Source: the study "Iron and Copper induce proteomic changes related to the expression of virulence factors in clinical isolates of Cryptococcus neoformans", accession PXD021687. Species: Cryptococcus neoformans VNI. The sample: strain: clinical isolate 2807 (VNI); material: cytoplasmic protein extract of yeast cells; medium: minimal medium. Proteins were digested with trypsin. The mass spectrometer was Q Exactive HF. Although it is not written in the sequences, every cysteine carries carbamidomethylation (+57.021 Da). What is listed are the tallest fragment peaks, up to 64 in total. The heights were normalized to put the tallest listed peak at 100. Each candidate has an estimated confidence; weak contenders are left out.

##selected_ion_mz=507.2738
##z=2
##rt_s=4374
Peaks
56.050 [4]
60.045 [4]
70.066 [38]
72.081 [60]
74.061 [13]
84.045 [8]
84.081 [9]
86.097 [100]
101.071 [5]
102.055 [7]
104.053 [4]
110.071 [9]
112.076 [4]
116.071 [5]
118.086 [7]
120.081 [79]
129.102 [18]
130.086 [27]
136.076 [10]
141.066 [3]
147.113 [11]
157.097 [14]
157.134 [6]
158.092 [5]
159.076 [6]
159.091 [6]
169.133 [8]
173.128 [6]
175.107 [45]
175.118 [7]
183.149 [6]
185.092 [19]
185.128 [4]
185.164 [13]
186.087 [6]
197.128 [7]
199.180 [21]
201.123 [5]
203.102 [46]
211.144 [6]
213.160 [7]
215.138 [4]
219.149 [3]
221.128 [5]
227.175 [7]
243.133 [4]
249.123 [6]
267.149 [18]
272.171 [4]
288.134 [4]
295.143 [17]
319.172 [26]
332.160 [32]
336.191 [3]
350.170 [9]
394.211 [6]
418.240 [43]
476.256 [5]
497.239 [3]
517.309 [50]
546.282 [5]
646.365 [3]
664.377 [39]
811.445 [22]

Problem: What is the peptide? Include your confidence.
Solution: TTFFVVGSR
P(correct): 99%

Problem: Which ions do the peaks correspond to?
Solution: 60.05 S immonium, 72.08 V immonium, 74.06 a1, 120.08 F immonium, 129.10 int VG-CO, 157.10 int VG, 158.09 y1-NH3, 175.11 a2, 175.12 y1, 185.09 b2-H2O, 203.10 b2, 221.13 int TF-CO, 249.12 int TF, 267.15 int FF-CO, 295.14 int FF, 319.17 y3, 332.16 b3-H2O, 350.17 b3, 394.21 int FFV, 418.24 y4, 497.24 b4, 517.31 y5, 646.37 y6-H2O, 664.38 y6, 811.45 y7

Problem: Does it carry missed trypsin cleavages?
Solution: No, none.

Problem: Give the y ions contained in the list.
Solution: y1, y3, y4, y5, y6 and y7.